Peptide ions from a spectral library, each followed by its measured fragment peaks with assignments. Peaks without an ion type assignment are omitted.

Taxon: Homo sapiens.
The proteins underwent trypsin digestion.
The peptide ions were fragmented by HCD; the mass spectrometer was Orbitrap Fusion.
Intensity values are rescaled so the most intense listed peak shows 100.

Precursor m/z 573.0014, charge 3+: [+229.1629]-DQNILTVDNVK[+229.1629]
- 230.1697=57 [cleaved tag]
- 345.1963=10 [b1]
- 376.2751=67 [y1]
- 473.2513=22 [b2]
- 475.3441=16 [y2]
- 559.3083=17 [a3]
- 587.2969=100 [b3]
- 589.3873=22 [y3]
- 672.3911=18 [a4]
- 687.3856=10 [y4-NH3]
- 700.3832=44 [b4]
- 704.4139=31 [y4]
- 813.4695=14 [b5]
- 896.5013=15 [b6-H2O]
- 904.5248=9 [y6]
- 914.5176=6 [b6]
ID confidence: 99%

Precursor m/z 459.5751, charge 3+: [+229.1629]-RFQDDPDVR
- 120.0808=7 [imm F]
- 158.0924=9 [y1-NH3]
- 175.1185=56 [y1]
- 230.1695=52 [cleaved tag]
- 274.1867=100 [y2]
- 331.2051=8 [b3 2+]
- 388.7155=22 [b4 2+]
- 446.2282=60 [b5 2+]
- 486.2651=16 [y4]
- 533.3381=9 [b2]
- 552.2676=28 [b7 2+]
ID confidence: 99%

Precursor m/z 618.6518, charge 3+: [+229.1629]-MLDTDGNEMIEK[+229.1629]
- 172.0715=8 [int(GN)]
- 226.0831=7 [int(NE-H2O)]
- 230.1693=45 [cleaved tag]
- 244.0930=5 [int(NE)]
- 361.2110=13 [b1]
- 376.2754=56 [y1]
- 474.2946=15 [b2]
- 487.3057=11 [y2-H2O]
- 505.3170=100 [y2]
- 589.3204=43 [b3]
- 672.3577=8 [b4-H2O]
- 690.3670=16 [b4]
- 749.4412=18 [y4]
- 805.3953=36 [b5]
- 862.4218=32 [b6]
- 948.4586=8 [a7]
- 976.4622=28 [b7]
- 1077.5051=7 [a8]
- 1088.4711=7 [b8-NH3]
- 1105.5066=19 [b8]
ID confidence: 99%

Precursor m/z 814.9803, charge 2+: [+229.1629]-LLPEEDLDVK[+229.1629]
- 227.1010=6 [int(PE)]
- 230.1697=100 [cleaved tag]
- 315.2586=35 [a1]
- 343.2534=85 [b1]
- 376.2751=35 [y1]
- 428.3425=13 [a2]
- 456.3374=56 [b2]
- 471.1709=7 [int(PEED)]
- 475.3433=54 [y2]
- 584.2538=4 [int(PEEDL)]
- 590.3698=12 [y3]
- 682.4315=4 [b4]
- 699.2819=10 [int(PEEDLD)]
- 703.4545=18 [y4]
- 811.4736=4 [b5]
- 818.4813=9 [y5]
- 926.5012=12 [b6]
- 947.5195=8 [y6]
- 1076.5658=5 [y7]
- 1154.6104=20 [b8]
- 1173.6167=47 [y8]
- 1253.6787=4 [b9]
- 1286.6980=12 [y9]
ID confidence: 99%

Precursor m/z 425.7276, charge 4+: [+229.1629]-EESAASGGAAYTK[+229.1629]
- 136.0752=63 [imm Y]
- 186.0872=8 [int(GGA)]
- 202.0814=14 [int(SGG)]
- 230.1695=96 [cleaved tag]
- 359.2116=18 [b1]
- 376.2745=100 [y1]
- 477.3218=33 [y2]
- 488.2540=18 [b2]
- 557.2731=17 [b3-H2O]
- 575.2845=25 [b3]
- 618.3272=9 [a4]
- 622.3718=14 [y3-H2O]
- 640.3843=11 [y3]
- 646.3223=26 [b4]
- 693.4135=10 [y4-H2O]
- 717.3579=8 [b5]
- 918.4335=8 [b8]
ID confidence: 99%